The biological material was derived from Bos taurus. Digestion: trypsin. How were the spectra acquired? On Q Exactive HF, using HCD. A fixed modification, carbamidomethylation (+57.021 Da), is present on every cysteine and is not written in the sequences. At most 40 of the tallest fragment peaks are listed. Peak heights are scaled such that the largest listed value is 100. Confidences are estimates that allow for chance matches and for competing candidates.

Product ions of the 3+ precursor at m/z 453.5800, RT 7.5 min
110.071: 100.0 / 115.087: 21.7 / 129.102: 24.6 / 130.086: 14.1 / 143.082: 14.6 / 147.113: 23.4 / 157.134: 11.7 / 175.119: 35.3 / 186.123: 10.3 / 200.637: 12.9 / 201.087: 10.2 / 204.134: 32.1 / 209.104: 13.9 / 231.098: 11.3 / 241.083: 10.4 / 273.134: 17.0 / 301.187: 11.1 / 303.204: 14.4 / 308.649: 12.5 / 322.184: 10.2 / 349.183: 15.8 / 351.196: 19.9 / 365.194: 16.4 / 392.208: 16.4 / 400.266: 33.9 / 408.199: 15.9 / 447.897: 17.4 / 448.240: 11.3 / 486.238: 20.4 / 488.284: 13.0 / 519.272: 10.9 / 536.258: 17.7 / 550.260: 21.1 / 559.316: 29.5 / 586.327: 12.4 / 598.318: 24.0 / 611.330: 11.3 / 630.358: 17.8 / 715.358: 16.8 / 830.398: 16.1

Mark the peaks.
147.113,y1 +K
204.134,y2 +G
303.204,y3 +V
488.284,y5 +GQ
559.316,y6 +A
630.358,y7 +A
519.272,y11 2+
392.208,y12 3+ +H
322.184,b3 +LAH
365.194,b7 2+
129.102,y1-H2O
130.086,y1-NH3
186.123,y2-H2O
157.134,a2
115.087,int(AA-CO)
143.082,int(AA)
209.104,int(AH)
408.199,int(HGVN)
110.071,imm(H)

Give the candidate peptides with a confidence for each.
LAHGVNHAAGQVGK [99%]